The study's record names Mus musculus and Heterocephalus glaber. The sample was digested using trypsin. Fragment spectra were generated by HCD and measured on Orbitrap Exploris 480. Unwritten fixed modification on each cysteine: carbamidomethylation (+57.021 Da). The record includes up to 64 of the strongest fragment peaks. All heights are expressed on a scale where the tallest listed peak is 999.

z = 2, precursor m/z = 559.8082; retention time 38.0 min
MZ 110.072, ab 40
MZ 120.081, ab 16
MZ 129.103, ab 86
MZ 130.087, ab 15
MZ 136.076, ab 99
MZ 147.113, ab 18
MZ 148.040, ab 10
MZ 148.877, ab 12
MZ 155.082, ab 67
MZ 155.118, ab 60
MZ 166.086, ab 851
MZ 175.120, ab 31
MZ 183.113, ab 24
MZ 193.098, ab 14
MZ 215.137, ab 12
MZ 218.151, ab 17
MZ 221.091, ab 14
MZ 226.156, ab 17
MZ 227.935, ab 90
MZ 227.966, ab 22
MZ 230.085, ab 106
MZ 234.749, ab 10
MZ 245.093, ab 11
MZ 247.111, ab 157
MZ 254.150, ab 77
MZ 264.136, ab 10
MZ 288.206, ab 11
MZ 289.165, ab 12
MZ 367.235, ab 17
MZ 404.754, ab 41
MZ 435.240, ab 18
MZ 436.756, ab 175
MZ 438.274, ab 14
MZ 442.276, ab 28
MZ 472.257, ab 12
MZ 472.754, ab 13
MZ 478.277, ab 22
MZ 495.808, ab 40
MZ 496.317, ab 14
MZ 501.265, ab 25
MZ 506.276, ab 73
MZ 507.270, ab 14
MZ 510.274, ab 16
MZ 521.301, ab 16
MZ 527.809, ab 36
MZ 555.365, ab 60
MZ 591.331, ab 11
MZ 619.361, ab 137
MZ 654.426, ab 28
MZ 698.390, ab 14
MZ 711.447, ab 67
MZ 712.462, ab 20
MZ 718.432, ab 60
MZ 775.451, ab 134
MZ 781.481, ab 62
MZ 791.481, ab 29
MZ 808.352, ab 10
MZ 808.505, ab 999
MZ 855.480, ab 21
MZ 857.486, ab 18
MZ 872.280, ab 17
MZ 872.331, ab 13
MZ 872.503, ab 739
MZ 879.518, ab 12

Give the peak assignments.
175.12 = y1 +R | 288.21 = y2 +I | 435.24 = y3 +M(ox) | 506.28 = y4 +A | 619.36 = y5 +L | 718.43 = y6 +V | 775.45 = y7 +G | 872.50 = y8 +P | 436.76 = y8++ | 510.27 = y9++ +M(ox) | 247.11 = b2 +VM(ox) | 442.28 = y4-CH4SO | 555.37 = y5-CH4SO | 808.51 = y8-CH4SO | 855.48 = y8-NH3 | 404.75 = y8-CH4SO++ | 478.28 = y9-CH4SO++ | 183.11 = b2-CH4SO | 527.81 = parent-CH4SO++ | 254.15 = int PGV | 367.24 = int PGVL | 438.27 = int PGVLA

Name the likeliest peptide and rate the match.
{"VM(ox)PGVLAM(ox)IR": 0.99}